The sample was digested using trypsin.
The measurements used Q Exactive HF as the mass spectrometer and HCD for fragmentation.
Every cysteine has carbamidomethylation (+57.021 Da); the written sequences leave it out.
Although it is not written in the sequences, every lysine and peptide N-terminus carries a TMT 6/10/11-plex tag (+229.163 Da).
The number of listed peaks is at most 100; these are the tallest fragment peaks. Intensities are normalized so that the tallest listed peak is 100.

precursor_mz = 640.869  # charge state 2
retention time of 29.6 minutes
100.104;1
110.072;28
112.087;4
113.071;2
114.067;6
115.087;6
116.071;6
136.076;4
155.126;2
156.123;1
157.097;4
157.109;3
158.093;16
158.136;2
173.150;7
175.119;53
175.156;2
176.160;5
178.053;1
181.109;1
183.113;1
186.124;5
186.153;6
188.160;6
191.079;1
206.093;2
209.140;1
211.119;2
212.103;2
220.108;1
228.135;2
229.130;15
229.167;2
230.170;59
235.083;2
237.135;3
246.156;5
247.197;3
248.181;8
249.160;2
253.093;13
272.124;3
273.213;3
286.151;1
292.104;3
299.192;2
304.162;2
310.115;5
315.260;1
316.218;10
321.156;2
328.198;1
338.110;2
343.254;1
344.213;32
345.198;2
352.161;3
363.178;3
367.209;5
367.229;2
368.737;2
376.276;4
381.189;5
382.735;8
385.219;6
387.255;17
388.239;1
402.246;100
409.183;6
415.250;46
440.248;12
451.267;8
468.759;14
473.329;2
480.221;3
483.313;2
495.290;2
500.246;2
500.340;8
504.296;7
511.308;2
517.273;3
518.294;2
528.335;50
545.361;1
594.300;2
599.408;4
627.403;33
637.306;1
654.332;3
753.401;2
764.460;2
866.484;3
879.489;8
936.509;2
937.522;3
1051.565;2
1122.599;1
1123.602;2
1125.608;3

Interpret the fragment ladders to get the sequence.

The precursor has m/z 640.869 and charge 2+, which gives a neutral mass of 1279.723 Da.

y series | from C-terminus | start H2O + H+ (19.018):
y1 175.119: +156.101 = R
y2 246.156: +71.037 = A
y ion 402.246: +156.090 = tentatively R, or G + V, order unknown
y ion 517.273: +115.027 = D
y ion 654.332: +137.059 = H
y ion 753.401: +99.069 = V
y ion 866.484: +113.083 = L/I
y ion 937.522: +71.038 = A
Subtract the last y ion from the whole peptide (MH+): 343.21 = N with the terminal +229.16

b ladder as read from the N-terminus, with a proton (1.007) as the base:
b1 344.213: +343.206 = N with the terminal +229.16
b2 415.250: +71.037 = A
b3 528.335: +113.085 = L/I
b4 627.403: +99.068 = V
b5 764.460: +137.057 = H
b6 879.489: +115.029 = D
b7 936.509: +57.020 = G
Remainder from the last b ion to MH+ minus water: 326.21 = residues not identified by this step

From b 936.509, y 246.156 and the neutral mass: 99.07 = V

Spectrum assigned to NALVHDGVAR (calc. 1279.720 Da). The ladders do not distinguish L from I.

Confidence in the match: 0.99
Annotation: 402.25 y(4), 230.17 whole tag, 175.12 y(1), 528.34 b(3), 415.25 b(2), 627.40 b(4), 344.21 b(1), 110.07 H immonium, 387.26 a(2), 158.09 y(1)-NH3, 229.13 y(2)-NH3, 468.76 b(7) 2+, 253.09 internal-HD, 440.25 b(6) 2+, 316.22 a(1), 500.34 a(3), 879.49 b(6), 382.74 b(5) 2+, 409.18 internal-VHDG, 385.22 y(4)-NH3, 310.12 internal-HDG, 246.16 y(2), 112.09 R-NH3 immonium, 157.10 internal-GV, 599.41 a(4), 157.11 y(1)-H2O, 237.14 internal-VH, 654.33 y(6), 937.52 y(9), 517.27 y(5), 272.12 internal-DGV, 866.48 y(8), 352.16 internal-VHD, 228.14 internal-GVA, 518.29 b(8) 2+, 753.40 y(7), 511.31 b(3)-NH3, 764.46 b(5), 936.51 b(7), 500.25 y(5)-NH3, 637.31 y(6)-NH3, 209.14 internal-VH-CO, 328.20 y(3)-NH3